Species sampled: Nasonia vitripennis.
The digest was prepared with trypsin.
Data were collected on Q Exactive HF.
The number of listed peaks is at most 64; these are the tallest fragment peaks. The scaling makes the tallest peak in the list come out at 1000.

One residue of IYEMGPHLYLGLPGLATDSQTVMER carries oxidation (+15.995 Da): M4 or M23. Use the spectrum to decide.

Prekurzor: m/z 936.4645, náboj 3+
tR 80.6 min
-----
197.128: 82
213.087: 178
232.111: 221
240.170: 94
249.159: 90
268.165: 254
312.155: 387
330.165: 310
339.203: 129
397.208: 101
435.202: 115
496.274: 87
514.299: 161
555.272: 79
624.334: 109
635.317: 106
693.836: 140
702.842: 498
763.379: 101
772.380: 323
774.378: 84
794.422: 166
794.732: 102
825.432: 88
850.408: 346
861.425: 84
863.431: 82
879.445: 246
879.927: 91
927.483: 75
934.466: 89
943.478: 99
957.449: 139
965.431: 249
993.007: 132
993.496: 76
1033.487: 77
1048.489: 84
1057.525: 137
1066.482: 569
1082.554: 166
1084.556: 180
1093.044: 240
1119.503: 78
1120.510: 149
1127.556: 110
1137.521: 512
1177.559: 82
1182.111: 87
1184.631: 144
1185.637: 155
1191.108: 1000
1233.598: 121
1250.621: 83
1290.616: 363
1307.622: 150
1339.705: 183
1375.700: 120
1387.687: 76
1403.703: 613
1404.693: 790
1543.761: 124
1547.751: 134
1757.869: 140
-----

The modification must be on M4, not on M23, to fit y9 at 1066.482, y10 at 1137.521 and b12 at 1403.703. IYEM[Oxidation]GPHLYLGLPGLATDSQTVMER, modified at M4.

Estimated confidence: 0.99
Peak labels: 249.159 a2 | 268.165 internal GLP | 339.203 internal PGLA | 435.202 y3 | 635.317 y5 | 693.836 y13-H2O++ | 702.842 y13++ | 763.379 y6 | 850.408 y7 | 957.449 b8 | 965.431 y8 | 1066.482 y9 | 1119.503 y10-H2O | 1120.510 b9 | 1137.521 y10 | 1233.598 b10 | 1290.616 b11 | 1307.622 y12 | 1339.705 b12-CH4SO | 1375.700 a12 | 1403.703 b12